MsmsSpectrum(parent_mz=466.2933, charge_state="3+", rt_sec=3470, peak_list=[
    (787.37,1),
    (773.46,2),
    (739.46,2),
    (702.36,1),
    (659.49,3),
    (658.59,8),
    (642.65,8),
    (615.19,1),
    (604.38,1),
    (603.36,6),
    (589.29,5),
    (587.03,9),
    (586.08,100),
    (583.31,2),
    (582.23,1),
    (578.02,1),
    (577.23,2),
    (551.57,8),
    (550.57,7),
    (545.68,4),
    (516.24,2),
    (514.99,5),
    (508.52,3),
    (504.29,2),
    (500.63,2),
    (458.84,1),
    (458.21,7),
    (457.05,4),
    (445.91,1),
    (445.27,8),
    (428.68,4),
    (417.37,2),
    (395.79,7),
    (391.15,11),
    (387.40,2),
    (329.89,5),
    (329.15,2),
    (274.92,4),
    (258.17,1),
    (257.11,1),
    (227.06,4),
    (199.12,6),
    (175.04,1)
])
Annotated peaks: y6 at 658.59, y6++ at 329.89, y8++ at 458.21, y9++ at 514.99, y10++ at 550.57, y11++ at 586.08, y11+++ at 391.15, y12++ at 642.65, y12+++ at 428.68, b2 at 227.06, a2 at 199.12, y6 isotope at 659.49
Proposed peptide: IIAAIKEAGNIKR 70% or LIAAIKEAGNIKR 30%
Leucine and isoleucine cannot be told apart here.
Measured neutral mass: 1395.858 Da

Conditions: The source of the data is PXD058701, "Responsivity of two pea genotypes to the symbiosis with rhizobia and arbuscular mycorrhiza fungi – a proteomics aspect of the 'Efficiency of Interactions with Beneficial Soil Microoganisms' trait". Source organism: Lathyrus oleraceus. Experimental condition: strain: k-3358 (low responsive); material: root; treatment: non-inoculated control; time: 4 weeks growth; medium: non-sterile soil. Cleavage enzyme: trypsin. The fragmentation method was CID, and the measurements were made on LTQ Orbitrap. Fragment m/z values are accurate only to about 0.5.